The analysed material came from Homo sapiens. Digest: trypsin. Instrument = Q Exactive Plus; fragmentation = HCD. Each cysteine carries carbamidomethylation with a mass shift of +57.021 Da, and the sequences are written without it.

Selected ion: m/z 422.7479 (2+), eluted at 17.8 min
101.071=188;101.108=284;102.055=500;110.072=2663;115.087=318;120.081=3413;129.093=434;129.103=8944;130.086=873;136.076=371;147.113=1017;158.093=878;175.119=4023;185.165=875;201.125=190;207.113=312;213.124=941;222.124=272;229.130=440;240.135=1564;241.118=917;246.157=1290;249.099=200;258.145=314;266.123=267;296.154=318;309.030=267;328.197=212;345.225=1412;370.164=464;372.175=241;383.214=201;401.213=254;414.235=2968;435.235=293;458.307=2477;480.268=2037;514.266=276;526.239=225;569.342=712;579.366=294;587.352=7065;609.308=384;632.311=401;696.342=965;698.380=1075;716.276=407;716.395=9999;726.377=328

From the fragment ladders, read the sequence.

The 2+ precursor at m/z 422.7479 corresponds to a neutral mass of 843.481 Da.

y-ion ladder, read starting at the C-terminus, from H2O plus a proton (19.018):
y1 175.119: +156.101 = R
y2 246.157: +71.038 = A
y3 345.225: +99.068 = V
y4 458.307: +113.082 = L/I
y5 587.352: +129.045 = E
y6 716.395: +129.043 = E
Going from the last y ion to the whole peptide (MH+): 128.09 = K

The sequence assigned to this spectrum is KEELVAR, and its computed mass is 843.481 Da. The masses do not tell L from I, so that choice is not read from the ladders.

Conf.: 99%
Annotated peaks: 175.12 -> y1; 246.16 -> y2; 345.23 -> y3; 458.31 -> y4; 587.35 -> y5; 716.40 -> y6; 258.15 -> b2; 158.09 -> y1-NH3; 229.13 -> y2-NH3; 328.20 -> y3-NH3; 569.34 -> y5-H2O; 698.38 -> y6-H2O; 240.14 -> b2-H2O; 241.12 -> b2-NH3; 370.16 -> b3-NH3; 101.11 -> a1; 414.24 -> precursor-NH3++; 372.18 -> int EEL; 102.06 -> imm. E